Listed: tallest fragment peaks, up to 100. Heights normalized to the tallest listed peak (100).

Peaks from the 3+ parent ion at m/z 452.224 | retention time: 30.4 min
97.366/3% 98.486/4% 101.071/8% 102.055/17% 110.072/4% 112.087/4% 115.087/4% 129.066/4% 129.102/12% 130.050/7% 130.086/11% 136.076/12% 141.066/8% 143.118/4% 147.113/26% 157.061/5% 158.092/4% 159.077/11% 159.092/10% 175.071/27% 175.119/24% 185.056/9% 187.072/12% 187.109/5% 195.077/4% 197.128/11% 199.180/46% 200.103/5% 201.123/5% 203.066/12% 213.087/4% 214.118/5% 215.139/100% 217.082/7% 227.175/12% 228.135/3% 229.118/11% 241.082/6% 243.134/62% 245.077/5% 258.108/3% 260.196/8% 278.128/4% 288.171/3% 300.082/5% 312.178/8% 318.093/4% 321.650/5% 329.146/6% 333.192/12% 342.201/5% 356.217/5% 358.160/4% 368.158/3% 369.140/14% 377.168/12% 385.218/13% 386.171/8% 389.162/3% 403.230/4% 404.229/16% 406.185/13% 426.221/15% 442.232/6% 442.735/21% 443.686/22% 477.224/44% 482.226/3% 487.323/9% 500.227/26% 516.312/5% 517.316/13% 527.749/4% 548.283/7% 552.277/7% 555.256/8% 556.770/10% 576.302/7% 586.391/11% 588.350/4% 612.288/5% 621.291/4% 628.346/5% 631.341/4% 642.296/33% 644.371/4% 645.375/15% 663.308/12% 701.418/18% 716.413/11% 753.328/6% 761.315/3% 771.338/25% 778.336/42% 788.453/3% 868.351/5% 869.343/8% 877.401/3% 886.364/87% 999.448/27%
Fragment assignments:
  102.055 E immonium
  110.072 H immonium
  112.087 R-17 immonium
  158.092 y1-17
  175.119 y1
  199.180 internal II-28
  201.123 internal ID-28
  215.139 a2
  217.082 internal ES
  227.175 internal II
  229.118 internal ID
  243.134 b2
  245.077 internal DE
  312.178 y2
  321.650 y5(2+)
  342.201 internal IID
  356.217 b3
  358.160 internal IDE
  377.168 y6-18(2+)
  386.171 y6(2+)
  426.221 y3
  443.686 y7(2+)
  500.227 y8(2+)
  556.770 y9(2+)
  612.288 y10-18(2+)
  621.291 y10(2+)
  642.296 y5
  753.328 y6-18
  771.338 y6
  868.351 y7-18
  869.343 y7-17
  886.364 y7
  999.448 y8
Peptide candidates:
- LEIIDESENHR 99%
Modified residues: none | Elemental formula: C56H91N17O22 | Calculated mass: 1353.6525 Da | Explained intensity: 50% | Backbone bonds with an ion: 9 of 10 | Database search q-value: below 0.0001 | From protein: BolA family protein (Pden_1875, A1B376) | Location: 18-28 | Neutral mass: 1353.650 Da | Residues whose order the peaks leave open: S7-E8

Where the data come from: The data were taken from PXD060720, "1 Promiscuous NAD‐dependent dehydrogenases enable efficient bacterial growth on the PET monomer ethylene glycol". Sample organism: Paracoccus denitrificans SD1. The sample: material: cells. Protein digestion was performed with trypsin. Fragmentation: HCD; instrument: Orbitrap Exploris 480.